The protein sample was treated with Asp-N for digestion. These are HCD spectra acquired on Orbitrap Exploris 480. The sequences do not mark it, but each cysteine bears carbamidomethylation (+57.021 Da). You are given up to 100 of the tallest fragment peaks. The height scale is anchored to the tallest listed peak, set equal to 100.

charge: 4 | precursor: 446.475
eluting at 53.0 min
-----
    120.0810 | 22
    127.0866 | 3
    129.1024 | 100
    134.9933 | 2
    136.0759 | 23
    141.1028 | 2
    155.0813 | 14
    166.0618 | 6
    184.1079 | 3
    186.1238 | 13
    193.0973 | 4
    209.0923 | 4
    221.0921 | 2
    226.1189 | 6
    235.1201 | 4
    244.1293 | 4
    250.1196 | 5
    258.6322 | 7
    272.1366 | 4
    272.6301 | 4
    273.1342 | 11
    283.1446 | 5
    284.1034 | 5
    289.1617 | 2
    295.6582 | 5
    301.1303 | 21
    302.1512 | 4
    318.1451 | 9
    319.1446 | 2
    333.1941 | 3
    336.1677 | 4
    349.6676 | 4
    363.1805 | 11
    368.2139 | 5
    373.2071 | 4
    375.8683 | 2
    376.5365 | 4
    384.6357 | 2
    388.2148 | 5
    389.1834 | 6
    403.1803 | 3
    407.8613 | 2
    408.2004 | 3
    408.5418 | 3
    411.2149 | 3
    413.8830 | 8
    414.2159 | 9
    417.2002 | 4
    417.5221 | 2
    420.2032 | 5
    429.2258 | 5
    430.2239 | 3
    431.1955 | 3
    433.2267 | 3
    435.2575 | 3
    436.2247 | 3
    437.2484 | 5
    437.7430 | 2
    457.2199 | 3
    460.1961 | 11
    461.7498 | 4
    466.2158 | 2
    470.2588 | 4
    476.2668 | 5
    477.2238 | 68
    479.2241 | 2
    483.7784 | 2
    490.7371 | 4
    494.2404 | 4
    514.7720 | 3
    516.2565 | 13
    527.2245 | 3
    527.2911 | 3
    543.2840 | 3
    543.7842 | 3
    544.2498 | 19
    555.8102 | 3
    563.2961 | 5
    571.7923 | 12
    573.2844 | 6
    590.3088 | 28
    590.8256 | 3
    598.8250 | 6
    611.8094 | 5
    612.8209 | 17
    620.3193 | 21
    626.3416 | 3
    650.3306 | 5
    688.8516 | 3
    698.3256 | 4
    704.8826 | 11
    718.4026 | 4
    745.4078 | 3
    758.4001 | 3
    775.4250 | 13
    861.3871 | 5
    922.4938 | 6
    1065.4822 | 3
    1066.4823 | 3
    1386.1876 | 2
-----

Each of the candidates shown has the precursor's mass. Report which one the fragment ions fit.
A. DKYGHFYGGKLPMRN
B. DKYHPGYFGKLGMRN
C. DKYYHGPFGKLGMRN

Candidate B. b and y ions matched: 5 for A, 24 for B and 16 for C.

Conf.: secure
Identified fragments: y4 = 477.2238, y5 = 590.3088, imm Y = 136.0759, imm F = 120.0810, internal-YH = 301.1303, y11^2+ = 620.3193, b4 = 544.2498, internal-PG = 155.0813, a4 = 516.2565, internal-GK = 186.1238, y7 = 775.4250, y10^2+ = 571.7923, y4-17 = 460.1961, internal-YH-28 = 273.1342, internal-PGY = 318.1451, y11^3+ iso1 = 414.2159, y11^3+ = 413.8830, y8 = 922.4938, b2-18 = 226.1189, b3-18 = 389.1834, y5-17 = 573.2844, y3 = 420.2032, internal-KYH = 429.2258, y7^2+ = 388.2148, internal-PGYFGK = 650.3306, b7 = 861.3871, y5^2+ = 295.6582, y11-17^2+ = 611.8094, internal-LGM = 302.1512, internal-HP = 235.1201, y8^2+ = 461.7498, b6 = 698.3256, y6 = 718.4026, y2-17 = 272.1366, b4^2+ = 272.6301, internal-GY-28 = 193.0973, b2 = 244.1293, b6^2+ = 349.6676, y7-17 = 758.4001, internal-PG-28 = 127.0866, b4-17 = 527.2245, y9^2+ iso1 = 543.7842, y12^2+ = 688.8516, y9^2+ = 543.2840, b11^3+ = 436.2247, internal-FGK = 333.1941, b7^2+ = 431.1955, b9 iso1 = 1066.4823, y3-17 = 403.1803, b9 = 1065.4822, y2 = 289.1617, internal-GY = 221.0921